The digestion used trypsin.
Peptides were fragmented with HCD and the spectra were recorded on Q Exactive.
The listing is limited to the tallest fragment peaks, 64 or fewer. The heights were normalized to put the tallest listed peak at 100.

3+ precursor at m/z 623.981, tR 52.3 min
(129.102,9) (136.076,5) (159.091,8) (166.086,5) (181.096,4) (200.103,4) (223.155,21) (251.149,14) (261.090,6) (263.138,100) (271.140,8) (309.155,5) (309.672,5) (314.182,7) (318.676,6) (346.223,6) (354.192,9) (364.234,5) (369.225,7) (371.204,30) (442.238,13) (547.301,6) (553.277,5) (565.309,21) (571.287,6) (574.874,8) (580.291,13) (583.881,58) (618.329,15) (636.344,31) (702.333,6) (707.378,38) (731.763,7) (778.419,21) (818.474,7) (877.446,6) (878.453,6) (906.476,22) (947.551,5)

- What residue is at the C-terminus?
  Phenylalanine, symbol F.

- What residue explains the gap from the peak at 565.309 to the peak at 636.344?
  The spacing comes out at 71.035. That corresponds to alanine (A), residue mass 71.037.

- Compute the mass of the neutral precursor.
  (m/z − 1.00728) × 3 = 1868.921 Da.

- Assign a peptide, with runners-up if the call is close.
  HIINSAAAQMEAK(+114.04)QPF
ID confidence: firm
Alternatives: none in contention

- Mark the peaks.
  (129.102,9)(unassigned) (136.076,5)(unassigned) (159.091,8)(unassigned) (166.086,5)(y1) (181.096,4)(unassigned) (200.103,4)(internal-AQ) (223.155,21)(a2) (251.149,14)(b2) (261.090,6)(internal-ME) (263.138,100)(y2) (271.140,8)(internal-AAQ) (309.155,5)(unassigned) (309.672,5)(b6-18^2) (314.182,7)(internal-AK(+114.04)) (318.676,6)(b6^2) (346.223,6)(b3-18) (354.192,9)(b7^2) (364.234,5)(b3) (369.225,7)(unassigned) (371.204,30)(internal-K(+114.04)Q) (442.238,13)(internal-AK(+114.04)Q) (547.301,6)(b5-18) (553.277,5)(unassigned) (565.309,21)(b5) (571.287,6)(unassigned) (574.874,8)(unassigned) (580.291,13)(unassigned) (583.881,58)(unassigned) (618.329,15)(b6-18) (636.344,31)(b6) (702.333,6)(unassigned) (707.378,38)(b7) (731.763,7)(unassigned) (778.419,21)(b8) (818.474,7)(unassigned) (877.446,6)(unassigned) (878.453,6)(unassigned) (906.476,22)(b9) (947.551,5)(unassigned)

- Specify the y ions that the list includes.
  y1 and y2.

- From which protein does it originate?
  Maestro heat-like repeat-containing protein family member 1 (Mroh1, E0CZ22), residues 375 to 390.

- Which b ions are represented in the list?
  b2, b3, b5, b6, b7, b8 and b9.